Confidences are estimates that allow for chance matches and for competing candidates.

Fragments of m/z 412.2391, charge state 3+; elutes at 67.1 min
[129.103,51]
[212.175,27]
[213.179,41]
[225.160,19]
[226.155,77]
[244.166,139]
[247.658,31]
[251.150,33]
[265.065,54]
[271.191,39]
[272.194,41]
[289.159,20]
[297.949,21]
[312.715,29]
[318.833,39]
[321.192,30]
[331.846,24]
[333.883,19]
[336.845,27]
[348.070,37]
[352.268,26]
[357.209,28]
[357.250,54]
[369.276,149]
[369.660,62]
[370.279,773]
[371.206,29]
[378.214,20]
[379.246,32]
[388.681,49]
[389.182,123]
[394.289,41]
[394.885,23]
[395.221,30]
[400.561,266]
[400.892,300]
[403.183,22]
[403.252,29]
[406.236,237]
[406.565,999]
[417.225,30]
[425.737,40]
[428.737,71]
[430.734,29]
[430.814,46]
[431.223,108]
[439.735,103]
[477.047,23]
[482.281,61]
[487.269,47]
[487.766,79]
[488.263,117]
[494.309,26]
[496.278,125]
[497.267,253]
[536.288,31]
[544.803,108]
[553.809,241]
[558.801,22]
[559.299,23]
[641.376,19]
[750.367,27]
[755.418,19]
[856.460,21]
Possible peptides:
* KLHTNFHIPK (99%)
Mods: none
Elemental formula: C58H91N17O13
Calculated mass: 1233.6982 Da
Error: -2.2 ppm
Cleavages seen: 9 of 9
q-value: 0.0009
Protein match: Tyrosine-protein kinase BAZ1B (BAZ1B, Q9UIG0)
Ions assigned: 129.103 = y1-H2O, 225.160 = b2-NH3, 226.155 = y2-H2O, 244.166 = y2, 247.658 = y4(2+), 251.150 = internal LH, 289.159 = b5-NH3(2+), 321.192 = y5(2+), 331.846 = y8(3+), 357.250 = y3, 371.206 = b6(2+), 378.214 = y6(2+), 379.246 = b3, 406.236 = precursor-H2O(3+), 406.565 = precursor-NH3(3+), 428.737 = y7(2+), 430.734 = b7-H2O(2+), 431.223 = b7-NH3(2+), 439.735 = b7(2+), 487.269 = b8-H2O(2+), 487.766 = b8-NH3(2+), 488.263 = y8-H2O(2+), 494.309 = y4, 496.278 = b8(2+), 497.267 = y8(2+), 536.288 = b9-NH3(2+), 544.803 = b9(2+), 553.809 = y9(2+), 641.376 = y5, 755.418 = y6, 856.460 = y7

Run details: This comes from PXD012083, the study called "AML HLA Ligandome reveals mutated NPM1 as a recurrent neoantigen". Organism: Homo sapiens. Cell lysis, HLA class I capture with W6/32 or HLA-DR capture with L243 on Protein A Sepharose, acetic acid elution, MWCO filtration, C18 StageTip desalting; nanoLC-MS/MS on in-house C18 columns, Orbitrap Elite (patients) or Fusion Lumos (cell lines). Enzyme: none (no digestion step). The technique used to fragment the peptides was CID.